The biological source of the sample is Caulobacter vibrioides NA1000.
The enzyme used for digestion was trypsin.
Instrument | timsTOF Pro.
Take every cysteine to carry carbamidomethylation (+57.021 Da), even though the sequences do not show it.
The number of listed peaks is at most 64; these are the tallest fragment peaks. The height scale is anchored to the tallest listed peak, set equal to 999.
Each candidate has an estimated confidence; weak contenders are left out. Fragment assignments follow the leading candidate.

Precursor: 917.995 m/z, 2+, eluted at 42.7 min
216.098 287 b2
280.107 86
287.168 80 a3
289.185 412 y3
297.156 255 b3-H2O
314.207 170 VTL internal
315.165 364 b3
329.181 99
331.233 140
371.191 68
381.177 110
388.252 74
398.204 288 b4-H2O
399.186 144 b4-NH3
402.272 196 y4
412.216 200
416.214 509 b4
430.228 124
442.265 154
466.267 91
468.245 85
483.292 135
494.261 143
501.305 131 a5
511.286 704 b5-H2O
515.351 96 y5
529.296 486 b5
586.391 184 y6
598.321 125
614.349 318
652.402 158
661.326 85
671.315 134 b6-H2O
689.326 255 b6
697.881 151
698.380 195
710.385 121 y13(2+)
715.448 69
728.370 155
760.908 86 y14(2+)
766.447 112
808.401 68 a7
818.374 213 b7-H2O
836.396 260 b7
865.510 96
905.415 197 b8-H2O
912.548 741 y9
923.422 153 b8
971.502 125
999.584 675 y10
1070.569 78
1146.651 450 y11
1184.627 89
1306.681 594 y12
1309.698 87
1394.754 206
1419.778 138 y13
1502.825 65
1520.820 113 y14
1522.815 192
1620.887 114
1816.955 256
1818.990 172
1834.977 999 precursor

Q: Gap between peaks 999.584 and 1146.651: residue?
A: The gap is 147.067, which matches phenylalanine (F), residue mass 147.068.

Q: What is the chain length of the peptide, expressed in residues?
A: The peptide is 17 residues long.

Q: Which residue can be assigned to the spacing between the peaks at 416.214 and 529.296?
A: A difference of 113.082 is observed; it matches leucine or isoleucine (L/I), residue mass 113.084.

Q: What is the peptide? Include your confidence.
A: TNVTLCFSPTQALLAAK (almost certain, 99%)

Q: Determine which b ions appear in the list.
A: b2, b3, b4, b5, b6, b7 and b8.

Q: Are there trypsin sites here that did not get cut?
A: Count: 0.

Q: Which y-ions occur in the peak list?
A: y3, y4, y5, y6, y9, y10, y11, y12, y13 and y14.

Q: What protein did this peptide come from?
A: Probable transaldolase (tal, B8H6D3), residues 104 to 120.